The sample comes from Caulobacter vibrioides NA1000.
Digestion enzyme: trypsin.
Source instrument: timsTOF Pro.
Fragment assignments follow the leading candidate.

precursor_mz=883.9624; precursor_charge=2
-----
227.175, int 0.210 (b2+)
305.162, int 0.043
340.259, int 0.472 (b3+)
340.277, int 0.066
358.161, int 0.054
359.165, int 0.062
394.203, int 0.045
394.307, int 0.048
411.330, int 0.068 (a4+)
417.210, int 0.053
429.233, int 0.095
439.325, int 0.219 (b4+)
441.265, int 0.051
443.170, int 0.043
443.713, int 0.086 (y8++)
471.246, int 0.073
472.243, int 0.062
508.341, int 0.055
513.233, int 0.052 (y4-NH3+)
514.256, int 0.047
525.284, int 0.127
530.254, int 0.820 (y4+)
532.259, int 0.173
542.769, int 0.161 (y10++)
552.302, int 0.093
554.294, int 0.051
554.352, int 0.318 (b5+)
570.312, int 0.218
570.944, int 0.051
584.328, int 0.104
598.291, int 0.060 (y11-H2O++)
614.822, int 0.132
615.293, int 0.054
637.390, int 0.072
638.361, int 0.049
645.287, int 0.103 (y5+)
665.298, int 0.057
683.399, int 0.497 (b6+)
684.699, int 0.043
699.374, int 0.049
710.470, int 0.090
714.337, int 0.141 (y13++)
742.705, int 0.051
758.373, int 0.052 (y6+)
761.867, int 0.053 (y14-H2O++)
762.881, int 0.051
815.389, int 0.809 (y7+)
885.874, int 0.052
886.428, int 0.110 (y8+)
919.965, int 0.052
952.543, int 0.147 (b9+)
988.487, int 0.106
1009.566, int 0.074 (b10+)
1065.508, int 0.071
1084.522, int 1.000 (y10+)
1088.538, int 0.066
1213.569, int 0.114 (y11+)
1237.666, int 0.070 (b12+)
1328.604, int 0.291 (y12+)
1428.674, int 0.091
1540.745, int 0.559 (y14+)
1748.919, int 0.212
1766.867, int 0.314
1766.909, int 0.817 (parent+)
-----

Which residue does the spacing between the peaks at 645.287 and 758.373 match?
A gap of 113.086 fits leucine or isoleucine (L/I), residue mass 113.084.

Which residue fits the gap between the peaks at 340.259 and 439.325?
The interval measures 99.066 and matches valine (V), residue mass 99.068.

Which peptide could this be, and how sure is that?
1. LIIVDEPTAGLDPEER	99%

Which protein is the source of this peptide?
ABC transporter ATP-binding protein (CCNA_03681, A0A0H3CDR3), residues 154 to 169.